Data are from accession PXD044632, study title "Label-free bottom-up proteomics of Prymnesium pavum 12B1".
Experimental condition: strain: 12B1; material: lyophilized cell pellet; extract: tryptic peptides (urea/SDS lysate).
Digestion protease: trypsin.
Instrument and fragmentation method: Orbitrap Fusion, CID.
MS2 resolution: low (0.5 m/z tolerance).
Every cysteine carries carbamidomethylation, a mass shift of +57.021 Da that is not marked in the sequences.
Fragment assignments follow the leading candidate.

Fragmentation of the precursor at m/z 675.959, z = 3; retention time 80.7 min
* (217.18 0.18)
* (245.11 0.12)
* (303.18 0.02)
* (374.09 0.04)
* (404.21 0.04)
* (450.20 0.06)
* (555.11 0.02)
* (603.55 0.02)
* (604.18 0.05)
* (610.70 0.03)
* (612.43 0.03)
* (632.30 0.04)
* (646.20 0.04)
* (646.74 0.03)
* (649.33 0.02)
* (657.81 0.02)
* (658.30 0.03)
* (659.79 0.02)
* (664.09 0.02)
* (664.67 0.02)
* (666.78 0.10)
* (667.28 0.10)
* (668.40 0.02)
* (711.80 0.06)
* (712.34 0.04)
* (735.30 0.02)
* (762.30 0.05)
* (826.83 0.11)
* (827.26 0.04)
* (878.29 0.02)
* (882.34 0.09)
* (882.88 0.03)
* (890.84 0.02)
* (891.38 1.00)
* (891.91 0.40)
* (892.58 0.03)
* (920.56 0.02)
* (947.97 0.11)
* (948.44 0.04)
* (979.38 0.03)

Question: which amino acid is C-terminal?
K, lysine.

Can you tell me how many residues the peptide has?
Residues: 17.

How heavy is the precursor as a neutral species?
2024.855 Da, which is the difference m/z − 1.00728 multiplied by 3.

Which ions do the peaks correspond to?
ion	m/z
a2	217.18
b2	245.11
b3	374.09
b5	604.18
y10++	610.70
y11++	646.20
y12++	711.80
b6	735.30
y13++	762.30
y14++	826.83
y7	878.29
y15-H2O++	882.34
y15++	891.38
y16++	947.97

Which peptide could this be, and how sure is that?
MIEETMAQDVYDMHGQK (almost certain)

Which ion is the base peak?
It is y15++ at m/z 891.38: the last 15 residues (EETMAQDVYDMHGQK), charge 2+.

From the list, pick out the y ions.
y7, y10, y11, y12, y13, y14, y15 and y16.

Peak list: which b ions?
b2, b3, b5 and b6.

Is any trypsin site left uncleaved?
No.